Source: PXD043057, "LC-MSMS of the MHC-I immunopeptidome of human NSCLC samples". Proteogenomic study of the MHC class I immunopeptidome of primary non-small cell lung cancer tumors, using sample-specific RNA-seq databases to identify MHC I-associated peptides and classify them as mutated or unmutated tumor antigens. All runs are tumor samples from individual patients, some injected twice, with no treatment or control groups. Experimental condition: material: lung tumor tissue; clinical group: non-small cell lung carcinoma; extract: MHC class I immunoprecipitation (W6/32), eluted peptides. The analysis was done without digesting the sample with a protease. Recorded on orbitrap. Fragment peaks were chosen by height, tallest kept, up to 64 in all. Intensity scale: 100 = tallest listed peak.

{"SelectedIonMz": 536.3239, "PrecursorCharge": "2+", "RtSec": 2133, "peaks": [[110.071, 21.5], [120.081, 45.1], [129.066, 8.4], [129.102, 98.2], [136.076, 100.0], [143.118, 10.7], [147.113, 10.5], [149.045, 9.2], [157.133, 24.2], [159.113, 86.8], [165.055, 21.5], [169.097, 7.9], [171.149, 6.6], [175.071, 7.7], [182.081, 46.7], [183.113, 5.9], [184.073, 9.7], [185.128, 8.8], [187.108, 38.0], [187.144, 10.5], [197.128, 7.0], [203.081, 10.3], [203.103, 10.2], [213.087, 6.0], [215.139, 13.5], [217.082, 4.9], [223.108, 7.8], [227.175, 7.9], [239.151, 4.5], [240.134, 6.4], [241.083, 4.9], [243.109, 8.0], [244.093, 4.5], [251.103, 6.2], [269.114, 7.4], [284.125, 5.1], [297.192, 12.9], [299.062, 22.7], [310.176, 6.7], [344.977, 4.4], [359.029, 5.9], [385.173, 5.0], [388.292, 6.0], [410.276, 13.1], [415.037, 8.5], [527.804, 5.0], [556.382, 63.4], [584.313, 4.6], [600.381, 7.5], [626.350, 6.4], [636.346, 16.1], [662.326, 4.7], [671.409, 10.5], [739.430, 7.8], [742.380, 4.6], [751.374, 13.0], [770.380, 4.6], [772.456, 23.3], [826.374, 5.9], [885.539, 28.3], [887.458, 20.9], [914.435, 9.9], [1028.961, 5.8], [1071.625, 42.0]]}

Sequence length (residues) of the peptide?
It contains 10 residues.

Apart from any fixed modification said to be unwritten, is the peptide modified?
Nope.

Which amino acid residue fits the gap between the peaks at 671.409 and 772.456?
Spacing 101.047 -> threonine (T), residue mass 101.048.

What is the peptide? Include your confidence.
SVLTDPAKLK (confidence 0.99)

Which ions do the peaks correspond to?
147.11 is y1, 388.29 is y3, 556.38 is y5, 671.41 is y6, 772.46 is y7, 885.54 is y8, 187.11 is b2, 129.10 is y1-H2O, 169.10 is b2-H2O, 159.11 is a2, 284.13 is internal-DPA, 297.19 is internal-PAK, 385.17 is internal-TDPA, 410.28 is internal-PAKL

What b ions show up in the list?
b2.

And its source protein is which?
Lysine-specific demethylase 3A (KDM3A, Q9Y4C1), residues 512 to 521.

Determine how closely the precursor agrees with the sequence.
Calc. m/z 536.3241, error -0.3 ppm.